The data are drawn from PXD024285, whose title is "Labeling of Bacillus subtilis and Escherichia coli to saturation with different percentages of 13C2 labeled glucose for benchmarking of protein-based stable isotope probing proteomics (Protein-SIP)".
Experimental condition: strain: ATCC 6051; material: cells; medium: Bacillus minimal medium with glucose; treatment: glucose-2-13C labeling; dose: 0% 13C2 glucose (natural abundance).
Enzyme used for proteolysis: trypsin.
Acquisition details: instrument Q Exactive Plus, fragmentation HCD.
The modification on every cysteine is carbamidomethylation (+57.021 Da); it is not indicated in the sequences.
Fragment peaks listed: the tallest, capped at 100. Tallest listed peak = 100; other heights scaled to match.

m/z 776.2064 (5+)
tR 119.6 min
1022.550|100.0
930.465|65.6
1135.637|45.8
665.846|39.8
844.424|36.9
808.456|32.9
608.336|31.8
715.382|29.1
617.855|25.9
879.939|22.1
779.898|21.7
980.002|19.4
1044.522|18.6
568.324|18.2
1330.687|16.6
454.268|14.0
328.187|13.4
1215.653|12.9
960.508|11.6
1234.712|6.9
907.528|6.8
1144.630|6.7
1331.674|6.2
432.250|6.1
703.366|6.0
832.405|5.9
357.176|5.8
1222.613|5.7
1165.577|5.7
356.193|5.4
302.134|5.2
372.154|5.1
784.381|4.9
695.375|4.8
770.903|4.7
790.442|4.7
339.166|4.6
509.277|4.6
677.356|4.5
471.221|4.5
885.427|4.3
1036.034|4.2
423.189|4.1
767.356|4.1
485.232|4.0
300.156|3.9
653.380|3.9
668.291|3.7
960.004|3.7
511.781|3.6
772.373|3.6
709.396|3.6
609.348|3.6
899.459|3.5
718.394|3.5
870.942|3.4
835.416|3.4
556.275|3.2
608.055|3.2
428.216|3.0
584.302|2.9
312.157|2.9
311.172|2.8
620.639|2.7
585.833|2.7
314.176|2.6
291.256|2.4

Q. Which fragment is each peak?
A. 432.250 y4, 703.366 y7 +AAE, 832.405 y8 +E, 960.508 y9 +K, 1144.630 y11 +AL, 1215.653 y12 +A, 1330.687 y13 +N[Deamidated], 665.846 y13++, 715.382 y14++ +V, 779.898 y15++ +E, 844.424 y16++ +E, 879.939 y17++ +A, 930.465 y18++ +T, 620.639 y18+++, 980.002 y19++ +V, 1044.522 y20++ +E, 1165.577 y22++ +NQ, 509.277 b5, 608.336 b6 +V, 695.375 b7 +S, 808.456 b8 +L, 907.528 b9 +V, 1022.550 b10 +D, 1135.637 b11 +L, 1234.712 b12 +V, 770.903 y15-H2O++, 835.416 y16-H2O++, 870.942 y17-H2O++, 677.356 b7-H2O, 790.442 b8-H2O, 300.156 int(VAE), 302.134 int(TAE), 311.172 int(PNV), 328.187 int(LVD), 339.166 int(ELN-H2O), 356.193 int(LNQ), 357.176 int(ELN), 372.154 int(NQE), 428.216 int(AELN), 471.221 int(NQEV)

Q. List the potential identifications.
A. VPTPNVSLVDLVAELNQEVTAEEVN[Deamidated]AALKEAAEGDLK - 90%; PVTPNVSLVDLVAELNQEVTAEEVN[Deamidated]AALKEAAEGDLK - 10%
The peaks leave doubt about the order of one residue pair.

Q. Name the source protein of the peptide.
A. Glyceraldehyde-3-phosphate dehydrogenase 1 (gapA, P09124, Bacillus subtilis), residues 234 to 270.